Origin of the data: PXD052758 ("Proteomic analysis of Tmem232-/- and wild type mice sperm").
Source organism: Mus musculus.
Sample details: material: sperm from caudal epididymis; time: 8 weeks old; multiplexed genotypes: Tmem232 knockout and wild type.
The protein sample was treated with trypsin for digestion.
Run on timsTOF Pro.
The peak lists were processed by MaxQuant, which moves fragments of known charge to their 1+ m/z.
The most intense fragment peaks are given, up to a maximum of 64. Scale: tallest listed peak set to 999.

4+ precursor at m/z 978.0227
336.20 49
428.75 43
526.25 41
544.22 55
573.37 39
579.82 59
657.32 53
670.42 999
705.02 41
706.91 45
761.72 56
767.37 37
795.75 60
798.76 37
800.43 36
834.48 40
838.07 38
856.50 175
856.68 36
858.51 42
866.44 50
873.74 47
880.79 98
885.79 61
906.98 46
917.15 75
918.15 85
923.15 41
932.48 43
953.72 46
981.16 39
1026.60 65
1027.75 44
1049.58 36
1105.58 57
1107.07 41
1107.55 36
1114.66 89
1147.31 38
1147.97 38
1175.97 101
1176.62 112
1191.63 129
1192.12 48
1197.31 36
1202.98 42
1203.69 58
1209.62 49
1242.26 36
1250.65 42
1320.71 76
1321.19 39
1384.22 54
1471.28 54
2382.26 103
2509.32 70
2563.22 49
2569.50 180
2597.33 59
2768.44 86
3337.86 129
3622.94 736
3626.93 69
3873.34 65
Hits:
#1 GDIPSTEQLAQEMLIISHHPSLVAVQSGLWPALLTR via the M+1 peak (very low)
#2 GDIPSTEQLAQEMLIISHHPSLVAVQ[+0.9840]SGLWPALLTR (very low)
#3 GDIPSTEQLAQ[+0.9840]EMLIISHHPSLVAVQSGLWPALLTR (very low)
#4 GDIPSTEQ[+0.9840]LAQEMLIISHHPSLVAVQSGLWPALLTR (very low)
Precursor neutral mass: 3908.062 Da (M+1 peak)
Fragment assignments (first sequence): 573.37 -> y(5) | 670.42 -> y(6) | 856.50 -> y(7) | 428.75 -> y(7)++ | 1026.60 -> y(9) | 1175.97 -> y(32)+++ | 3622.94 -> y(33) | 932.48 -> b(26)+++